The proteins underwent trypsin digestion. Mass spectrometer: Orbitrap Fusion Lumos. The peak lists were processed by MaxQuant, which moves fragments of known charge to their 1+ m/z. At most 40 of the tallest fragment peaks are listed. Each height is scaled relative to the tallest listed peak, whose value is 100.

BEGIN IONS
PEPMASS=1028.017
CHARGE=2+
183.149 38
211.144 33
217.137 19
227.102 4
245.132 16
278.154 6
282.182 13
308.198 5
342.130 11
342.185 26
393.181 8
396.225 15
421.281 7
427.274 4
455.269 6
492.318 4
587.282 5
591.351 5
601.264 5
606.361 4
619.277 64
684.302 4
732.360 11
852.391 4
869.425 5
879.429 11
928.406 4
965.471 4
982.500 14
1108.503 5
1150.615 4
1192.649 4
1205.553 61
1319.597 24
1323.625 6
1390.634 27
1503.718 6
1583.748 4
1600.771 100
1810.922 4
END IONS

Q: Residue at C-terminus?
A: That is lysine (K).

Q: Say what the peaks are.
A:
278.154	y2 +MK
393.181	y3 +D
619.277	y5 +PE
732.360	y6 +L
879.429	y7 +F
1108.503	y9 +ND
1205.553	y10 +P
1319.597	y11 +N
1390.634	y12 +A
1503.718	y13 +I
1600.771	y14 +P
1810.922	y16 +PL
245.132	b2 +ML
342.185	b3 +P
455.269	b4 +L
601.264	y5-H2O
1583.748	y14-NH3
217.137	a2
427.274	a4
183.149	LP-CO internal
211.144	LP internal
227.102	PE internal
282.182	PIA internal
308.198	PLP internal
342.130	PED internal
396.225	PIAN internal
421.281	LPLP internal
492.318	PLPIA internal
587.282	PNDFL internal
606.361	PLPIAN internal

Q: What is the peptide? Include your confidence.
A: MLPLPIANPNDFLPEDMK (0.99)

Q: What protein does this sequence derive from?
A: Serine/threonine-protein kinase PTK2/STK2 (PTK2, P47116), residues 225 to 242.

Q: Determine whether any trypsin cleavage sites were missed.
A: None.